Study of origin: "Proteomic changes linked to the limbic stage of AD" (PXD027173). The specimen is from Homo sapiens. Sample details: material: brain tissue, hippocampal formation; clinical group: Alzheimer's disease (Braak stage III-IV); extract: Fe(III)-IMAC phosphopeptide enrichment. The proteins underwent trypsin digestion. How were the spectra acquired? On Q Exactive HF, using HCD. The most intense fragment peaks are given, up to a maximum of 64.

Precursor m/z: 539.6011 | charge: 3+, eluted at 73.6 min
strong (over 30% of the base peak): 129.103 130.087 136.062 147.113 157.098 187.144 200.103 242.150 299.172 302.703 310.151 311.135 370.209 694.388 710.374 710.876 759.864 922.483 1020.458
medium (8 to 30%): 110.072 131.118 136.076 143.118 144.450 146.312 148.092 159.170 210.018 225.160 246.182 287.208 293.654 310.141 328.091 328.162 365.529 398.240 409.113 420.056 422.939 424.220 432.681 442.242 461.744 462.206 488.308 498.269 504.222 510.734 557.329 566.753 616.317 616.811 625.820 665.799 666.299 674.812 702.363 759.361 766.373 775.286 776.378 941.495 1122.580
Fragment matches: 110.072: immonium H; 129.103: a2; 130.087: y1-NH3; 147.113: y1; 157.098: b2; 200.103: QA internal; 242.150: LQ internal; 246.182: y2; 299.172: GLQ internal; 328.162: QAQ internal; 370.209: GLQA internal; 398.240: b4; 461.744: y8-H3PO4++; 462.206: y7++; 488.308: y4; 510.734: y8++; 557.329: y5-H3PO4; 665.799: y11-NH3++; 666.299: y11-NH3++ isotope; 694.388: b7; 710.374: y13-H3PO4++; 710.876: y13-H3PO4++ isotope; 759.361: y13++; 775.286: PMHS[+79.9663]EL internal; 922.483: y8-H3PO4; 1020.458: y8
Candidate sequences:
1) VGLQAQPMHS[+79.9663]ELVK, probability 99%
Modifications: phosphorylation on S10
Molecular formula: C67H114N19O23PS
Monoisotopic mass: 1615.7793 Da
Bonds covered: 8 of 13
Protein: Ankyrin-2 (ANK2, Q01484)
Taxon: Homo sapiens
Precursor neutral mass: 1615.781 Da